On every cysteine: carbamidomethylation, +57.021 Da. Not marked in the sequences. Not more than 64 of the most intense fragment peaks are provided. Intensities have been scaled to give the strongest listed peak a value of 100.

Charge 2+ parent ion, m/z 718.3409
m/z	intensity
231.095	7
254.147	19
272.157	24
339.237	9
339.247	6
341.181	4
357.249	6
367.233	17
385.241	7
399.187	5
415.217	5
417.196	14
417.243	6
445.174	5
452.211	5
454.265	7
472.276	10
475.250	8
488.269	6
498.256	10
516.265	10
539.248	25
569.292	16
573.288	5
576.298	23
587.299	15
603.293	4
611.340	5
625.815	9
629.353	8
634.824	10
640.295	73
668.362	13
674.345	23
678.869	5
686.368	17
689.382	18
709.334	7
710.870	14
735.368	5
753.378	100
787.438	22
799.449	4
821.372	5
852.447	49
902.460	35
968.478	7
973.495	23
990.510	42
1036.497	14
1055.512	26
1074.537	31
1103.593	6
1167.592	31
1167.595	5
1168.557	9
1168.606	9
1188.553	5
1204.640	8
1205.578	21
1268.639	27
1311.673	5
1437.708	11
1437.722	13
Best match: TEMTADLQELER [confident]
Modifications: none
Formula: C58H98N16O24S
Error: +0.8 ppm
Intensity explained: 17%
Bond coverage: 6 of 11
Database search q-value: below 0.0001
Interpreted peaks:
- y7, 902.460
- y9, 1074.537
- y8, 973.495
- y5, 674.345
- y10, 1205.578
- b2, 231.095
- parent-H2O++, 709.334
- y3, 417.243
- y10-NH3, 1188.553
- b4-H2O, 445.174
- y10++, 603.293

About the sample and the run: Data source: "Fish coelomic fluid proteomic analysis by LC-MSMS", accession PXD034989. Enzyme used for proteolysis: trypsin. The instrument used was timsTOF Pro.